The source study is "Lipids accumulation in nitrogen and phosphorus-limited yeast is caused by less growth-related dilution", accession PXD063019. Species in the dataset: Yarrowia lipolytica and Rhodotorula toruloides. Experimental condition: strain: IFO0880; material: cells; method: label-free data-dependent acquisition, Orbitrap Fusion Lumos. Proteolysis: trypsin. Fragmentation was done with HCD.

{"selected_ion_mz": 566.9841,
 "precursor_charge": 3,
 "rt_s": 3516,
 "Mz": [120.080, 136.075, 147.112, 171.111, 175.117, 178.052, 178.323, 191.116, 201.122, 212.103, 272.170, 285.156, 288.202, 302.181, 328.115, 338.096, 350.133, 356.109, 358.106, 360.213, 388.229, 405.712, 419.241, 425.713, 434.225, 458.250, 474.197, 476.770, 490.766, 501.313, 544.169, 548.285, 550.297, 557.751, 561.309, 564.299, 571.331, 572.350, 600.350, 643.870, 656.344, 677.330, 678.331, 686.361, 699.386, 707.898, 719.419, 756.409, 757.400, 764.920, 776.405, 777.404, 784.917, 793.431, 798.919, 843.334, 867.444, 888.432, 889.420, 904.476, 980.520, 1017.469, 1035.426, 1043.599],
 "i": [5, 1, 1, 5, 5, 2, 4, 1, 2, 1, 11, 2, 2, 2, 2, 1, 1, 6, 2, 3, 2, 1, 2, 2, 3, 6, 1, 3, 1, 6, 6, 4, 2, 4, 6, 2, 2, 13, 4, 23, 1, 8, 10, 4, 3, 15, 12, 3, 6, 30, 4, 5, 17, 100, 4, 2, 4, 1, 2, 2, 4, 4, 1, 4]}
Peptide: IGNQSRPNIFALNVR (99%)
Formula: C74H123N25O21
Monoisotopic mass: 1697.9325 Da
Precursor error: -1.2 ppm
Intensity explained: 69%
Cleavages seen: 12 of 14
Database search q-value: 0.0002
Residues whose order the peaks leave open: P7-N8, N13-V14
Peaks accounted for: 793.431 y14²⁺, 764.920 y13²⁺, 643.870 y11²⁺, 784.917 y14-NH3²⁺, 707.898 y12²⁺, 572.350 y5, 719.419 y6, 561.309 precursor-NH3³⁺, 501.313 y4, 171.111 b2, 120.080 F immonium, 175.117 y1, 867.444 b8, 980.520 b9, 600.350 y10²⁺, 1043.599 y9, 434.225 b8²⁺, 699.386 y12-NH3²⁺, 756.409 y13-NH3²⁺, 360.213 y6²⁺, 285.156 b3, 388.229 y3, 564.299 b10²⁺, 425.713 b8-NH3²⁺, 490.766 b9²⁺, 656.344 b6, 212.103 PN internal